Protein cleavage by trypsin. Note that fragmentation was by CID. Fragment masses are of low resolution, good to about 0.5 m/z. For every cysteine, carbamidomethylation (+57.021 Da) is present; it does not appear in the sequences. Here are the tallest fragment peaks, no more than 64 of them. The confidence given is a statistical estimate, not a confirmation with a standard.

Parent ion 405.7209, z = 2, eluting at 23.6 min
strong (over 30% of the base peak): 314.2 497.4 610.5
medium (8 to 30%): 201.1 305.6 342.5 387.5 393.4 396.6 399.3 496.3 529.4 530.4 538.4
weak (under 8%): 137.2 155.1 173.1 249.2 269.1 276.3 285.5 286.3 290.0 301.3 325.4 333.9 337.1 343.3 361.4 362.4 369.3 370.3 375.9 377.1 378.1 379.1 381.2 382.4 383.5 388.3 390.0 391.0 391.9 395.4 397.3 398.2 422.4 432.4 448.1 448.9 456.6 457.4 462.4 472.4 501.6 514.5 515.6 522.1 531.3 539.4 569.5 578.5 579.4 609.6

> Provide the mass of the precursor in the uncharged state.
Take the m/z, subtract 1.00728, multiply what remains by 2, and you get 809.427 Da.

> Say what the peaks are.
y4 at 497.4, y5 +L at 610.5, y5++ at 305.6, b2 +AE at 201.1, b3 +L at 314.2, b4-H2O at 393.4, a2 at 173.1, parent-H2O++ at 396.6

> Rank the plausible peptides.
AELPQSR[+10.0083] [probable]

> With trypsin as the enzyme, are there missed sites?
Missed sites: 0.

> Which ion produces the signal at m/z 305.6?
The peak at m/z 305.6 comes from y5++, that is, the last 5 residues (LPQSR), charge 2+.

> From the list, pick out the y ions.
y4 and y5.